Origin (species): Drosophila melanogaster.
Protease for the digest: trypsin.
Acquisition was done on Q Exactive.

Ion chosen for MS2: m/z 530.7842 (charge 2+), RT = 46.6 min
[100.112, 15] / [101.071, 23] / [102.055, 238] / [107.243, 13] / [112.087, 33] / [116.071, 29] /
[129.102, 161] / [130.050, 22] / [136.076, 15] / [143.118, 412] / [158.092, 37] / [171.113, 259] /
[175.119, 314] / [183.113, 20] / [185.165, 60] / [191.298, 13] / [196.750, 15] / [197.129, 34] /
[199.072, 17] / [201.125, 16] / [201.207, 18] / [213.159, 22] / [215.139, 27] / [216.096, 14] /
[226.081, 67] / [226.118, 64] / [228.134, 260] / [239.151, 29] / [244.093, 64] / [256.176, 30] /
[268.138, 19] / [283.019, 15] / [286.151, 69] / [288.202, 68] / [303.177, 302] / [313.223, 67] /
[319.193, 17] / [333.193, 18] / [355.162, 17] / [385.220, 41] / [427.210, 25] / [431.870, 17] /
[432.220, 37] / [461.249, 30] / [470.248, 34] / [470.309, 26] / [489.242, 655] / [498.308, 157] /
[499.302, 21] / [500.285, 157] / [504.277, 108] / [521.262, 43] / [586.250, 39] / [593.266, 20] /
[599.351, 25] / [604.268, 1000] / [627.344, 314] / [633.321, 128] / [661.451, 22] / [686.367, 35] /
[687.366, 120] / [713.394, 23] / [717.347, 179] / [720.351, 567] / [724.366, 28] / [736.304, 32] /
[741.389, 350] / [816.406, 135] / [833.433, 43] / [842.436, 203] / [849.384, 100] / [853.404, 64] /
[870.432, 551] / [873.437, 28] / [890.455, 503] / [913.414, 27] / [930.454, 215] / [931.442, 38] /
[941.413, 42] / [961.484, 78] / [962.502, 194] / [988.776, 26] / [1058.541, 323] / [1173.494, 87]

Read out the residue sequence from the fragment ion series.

The precursor sits at m/z 530.7842 with charge 2+, so the neutral mass is 1059.554 Da.

Take water plus a proton (19.018) as the start and read the y series from the C-terminus:
y1 175.119: +156.101 = R
y2 288.202: +113.083 = L/I
y4 504.277: +216.075 = perhaps D + T, or E + S (order unknown)
y5 633.321: +129.044 = E
y6 720.351: +87.030 = S
y7 833.433: +113.082 = L/I
y8 890.455: +57.022 = G
y9 961.484: +71.029 = A
From the last y ion to the whole peptide (MH+): 99.08 = V

b ladder, starting at 1.007 for a proton, read from the N-terminus:
b2 171.113: +170.106 = perhaps A + V, or G + L/I (order unknown)
b3 228.134: +57.021 = G

Together the steps give VAGLSE{216.075}LR, with each open stretch written as its mass. Any L could be I.

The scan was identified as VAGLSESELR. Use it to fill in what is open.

216.075: SE, 216.075 by calculation
The whole peptide comes to 1059.556 Da, against 1059.554 measured.

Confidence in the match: 99%
Ion assignments:
y1: 175.119
y2: 288.202
y4: 504.277
y5: 633.321
y6: 720.351
y7: 833.433
y8: 890.455
y9: 961.484
b2: 171.113
b3: 228.134
y1-NH3: 158.092
y7-NH3: 816.406
y8-NH3: 873.437
a2: 143.118
Imm-E: 102.055
Imm-R-NH3: 112.087